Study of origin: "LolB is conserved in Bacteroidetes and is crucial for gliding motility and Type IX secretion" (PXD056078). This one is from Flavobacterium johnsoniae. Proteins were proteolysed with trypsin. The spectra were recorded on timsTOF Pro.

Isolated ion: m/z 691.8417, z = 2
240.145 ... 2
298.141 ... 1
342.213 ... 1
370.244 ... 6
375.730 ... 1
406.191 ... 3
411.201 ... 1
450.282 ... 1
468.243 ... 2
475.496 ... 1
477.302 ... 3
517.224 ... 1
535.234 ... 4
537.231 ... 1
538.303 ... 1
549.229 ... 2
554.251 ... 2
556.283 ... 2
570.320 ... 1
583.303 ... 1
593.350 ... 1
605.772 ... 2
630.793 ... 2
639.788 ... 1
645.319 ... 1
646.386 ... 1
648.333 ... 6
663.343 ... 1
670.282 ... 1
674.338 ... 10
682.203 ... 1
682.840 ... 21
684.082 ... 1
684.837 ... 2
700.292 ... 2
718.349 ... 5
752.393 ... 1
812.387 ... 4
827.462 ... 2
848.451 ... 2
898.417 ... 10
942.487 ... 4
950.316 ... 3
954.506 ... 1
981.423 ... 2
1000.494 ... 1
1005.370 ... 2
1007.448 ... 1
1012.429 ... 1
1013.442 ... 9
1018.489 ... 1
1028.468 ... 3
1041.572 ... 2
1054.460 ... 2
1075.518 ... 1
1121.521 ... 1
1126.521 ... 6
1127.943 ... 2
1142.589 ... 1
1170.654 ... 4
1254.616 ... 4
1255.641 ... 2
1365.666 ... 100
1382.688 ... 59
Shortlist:
1. QKLDSYLEGSDK, 99%
Mods: none; Molecular formula: C59H95N15O23; Error: -2.7 ppm; Matched intensity: 22%; Cleavages seen: 6 of 11; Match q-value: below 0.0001; Protein: Putative protease (SAMN05444388_101164, A0A1M5FY36); Location: 257-268; Organism: Flavobacterium johnsoniae; Order not fixed by the main ion series: S5-L7, G9-K12
Peak labels:
682.840 parent-H2O++
898.417 y8
1013.442 y9
1126.521 y10
370.244 b3
718.349 b6-NH3
535.234 y5
1254.616 y11
406.191 y4
468.243 b4-NH3
848.451 b7
517.224 y5-H2O